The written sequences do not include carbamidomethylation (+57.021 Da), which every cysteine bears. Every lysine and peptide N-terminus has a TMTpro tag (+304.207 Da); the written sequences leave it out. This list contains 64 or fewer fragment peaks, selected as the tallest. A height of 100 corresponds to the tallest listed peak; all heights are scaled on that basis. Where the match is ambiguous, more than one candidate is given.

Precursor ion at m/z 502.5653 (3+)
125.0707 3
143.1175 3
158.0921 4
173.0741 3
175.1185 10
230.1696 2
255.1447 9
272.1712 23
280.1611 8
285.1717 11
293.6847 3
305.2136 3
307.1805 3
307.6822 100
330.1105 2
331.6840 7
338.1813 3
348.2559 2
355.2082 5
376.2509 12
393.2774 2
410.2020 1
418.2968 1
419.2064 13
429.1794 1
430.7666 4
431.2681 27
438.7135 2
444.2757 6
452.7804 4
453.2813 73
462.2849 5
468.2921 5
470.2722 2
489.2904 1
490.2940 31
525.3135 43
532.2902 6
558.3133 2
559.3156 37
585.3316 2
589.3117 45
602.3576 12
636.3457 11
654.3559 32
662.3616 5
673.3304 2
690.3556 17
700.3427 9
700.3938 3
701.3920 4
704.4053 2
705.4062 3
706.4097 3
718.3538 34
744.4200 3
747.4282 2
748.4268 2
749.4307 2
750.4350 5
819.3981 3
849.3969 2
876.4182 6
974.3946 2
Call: ANS(+79.97)MEGLM(+15.99)PR
Assignment confidence: 99%
Other contenders: none
PTMs: phosphorylation on S3 and oxidation on M8; Chemical formula: C52[13C]7H102N15[15N]2O22PS2; Bonds covered: 9 of 9; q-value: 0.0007; From protein: Adenylate cyclase type 6 (ADCY6, O43306); Position in protein: 574-583; Observed mass: 1504.674 Da
Peak annotations:
158.0921,y1-NH3
175.1185,y1
255.1447,y2-NH3
272.1712,y2
305.2136,intact tag
348.2559,a1
355.2082,y3-CH4SO
376.2509,b1
419.2064,y3
468.2921,y4-CH4SO
490.2940,b2
525.3135,y5-CH4SO
532.2902,y4
559.3156,b3-H3PO4
589.3117,y5
654.3559,y6-CH4SO
690.3556,b4-H3PO4
700.3427,y6-H2O
718.3538,y6
819.3981,b5-H3PO4
849.3969,y7
876.4182,b6-H3PO4
974.3946,b6

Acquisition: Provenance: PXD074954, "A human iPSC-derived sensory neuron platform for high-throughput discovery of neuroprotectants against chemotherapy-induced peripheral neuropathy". Taxonomy: Homo sapiens. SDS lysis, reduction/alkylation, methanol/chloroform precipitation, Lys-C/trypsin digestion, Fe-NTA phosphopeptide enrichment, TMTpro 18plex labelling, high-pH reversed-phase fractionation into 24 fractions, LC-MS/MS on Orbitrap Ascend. Experimental condition: run type: fraction series; extract: Fe-NTA phosphopeptide enrichment; fraction: 14. enzyme=trypsin. Tandem mass spectra were obtained on Orbitrap Ascend by means of HCD fragmentation.